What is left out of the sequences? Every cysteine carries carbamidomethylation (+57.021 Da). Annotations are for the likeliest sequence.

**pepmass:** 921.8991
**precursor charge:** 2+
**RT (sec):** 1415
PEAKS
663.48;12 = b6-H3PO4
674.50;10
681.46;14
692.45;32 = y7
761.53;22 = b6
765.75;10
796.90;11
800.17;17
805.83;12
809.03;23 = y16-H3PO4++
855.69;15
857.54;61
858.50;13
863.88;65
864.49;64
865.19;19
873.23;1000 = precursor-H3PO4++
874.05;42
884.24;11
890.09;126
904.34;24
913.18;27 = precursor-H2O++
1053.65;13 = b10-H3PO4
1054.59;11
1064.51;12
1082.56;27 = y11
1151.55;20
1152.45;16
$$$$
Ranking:
  KRHS(ph)GDFGADAQGAMSK: 0.85
  another sequence or form: 0.15
Modifications: phosphorylation on S4
Molecular formula: C72H116N25O28PS
Monoisotopic mass: 1841.7880 Da
Mass error: -2.4 ppm
Bond coverage: 2 of 16
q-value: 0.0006
Order not fixed by the main ion series: K1-D6, F7-D10, A11-K17

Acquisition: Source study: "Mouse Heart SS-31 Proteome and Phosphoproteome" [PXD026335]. The specimen is from Mus musculus. Sample conditions: material: heart; extract: phosphopeptide enrichment (Fe-IMAC); method: LTQ Orbitrap Velos, CID ion trap MS/MS. Proteins were cut into peptides with trypsin. Ions fragmented via CID. Fragment masses are of low resolution, good to about 0.5 m/z.